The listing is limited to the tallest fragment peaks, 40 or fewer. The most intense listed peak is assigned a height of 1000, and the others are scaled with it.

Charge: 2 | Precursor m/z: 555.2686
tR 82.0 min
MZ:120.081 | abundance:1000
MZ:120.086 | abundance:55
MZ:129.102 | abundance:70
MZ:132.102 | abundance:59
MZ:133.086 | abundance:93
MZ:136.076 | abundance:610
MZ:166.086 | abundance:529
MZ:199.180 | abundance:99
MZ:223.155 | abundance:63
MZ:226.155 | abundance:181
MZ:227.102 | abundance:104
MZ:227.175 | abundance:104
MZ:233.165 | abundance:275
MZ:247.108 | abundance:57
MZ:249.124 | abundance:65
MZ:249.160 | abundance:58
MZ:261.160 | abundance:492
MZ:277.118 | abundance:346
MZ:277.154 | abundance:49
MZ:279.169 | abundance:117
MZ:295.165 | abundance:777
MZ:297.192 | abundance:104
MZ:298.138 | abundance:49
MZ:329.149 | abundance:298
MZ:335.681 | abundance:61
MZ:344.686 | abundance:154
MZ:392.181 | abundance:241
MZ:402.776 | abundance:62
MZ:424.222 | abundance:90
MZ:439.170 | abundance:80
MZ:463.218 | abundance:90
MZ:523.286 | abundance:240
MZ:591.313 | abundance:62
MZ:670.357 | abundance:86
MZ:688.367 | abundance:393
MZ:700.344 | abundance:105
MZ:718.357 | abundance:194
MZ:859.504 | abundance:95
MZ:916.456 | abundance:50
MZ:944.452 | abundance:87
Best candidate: (pyro)-QYFPKAPEF (99%)
Modified residues: cyclisation to pyroglutamate on the N-terminus; Chemical formula: C56H72N10O14; Precursor mass error: -0.3 ppm; Share of listed intensity explained: 61%; Bond coverage: 5 of 8; Protein match: Ubiquitin carboxyl-terminal hydrolase 48 (USP48, Q86UV5); Position in protein: 677-685; Organism: Homo sapiens; Measured neutral mass: 1108.523 Da; Residues the ladder does not order: Q1-F3, P7-E8
Fragment assignments: 120.081 is F immonium, 136.076 is Y immonium, 166.086 is y1, 226.155 is int PK, 227.102 is int PE, 247.108 is a2, 277.118 is y2-H2O, 297.192 is int PKA, 298.138 is int APE, 335.681 is y6-H2O 2+, 344.686 is y6 2+, 392.181 is y3, 463.218 is y4, 523.286 is int PKAPE, 591.313 is y5, 670.357 is y6-H2O, 688.367 is y6, 700.344 is b6-H2O, 718.357 is b6, 916.456 is a8, 944.452 is b8

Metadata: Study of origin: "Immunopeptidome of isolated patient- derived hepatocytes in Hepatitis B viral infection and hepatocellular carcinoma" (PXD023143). The origin of the sample is Homo sapiens. Sample details: extract: HLA-I bound peptides (immunoprecipitation). The spectra come from peptides that were not subjected to protease digestion. Instrument = Orbitrap Fusion Lumos; fragmentation = HCD.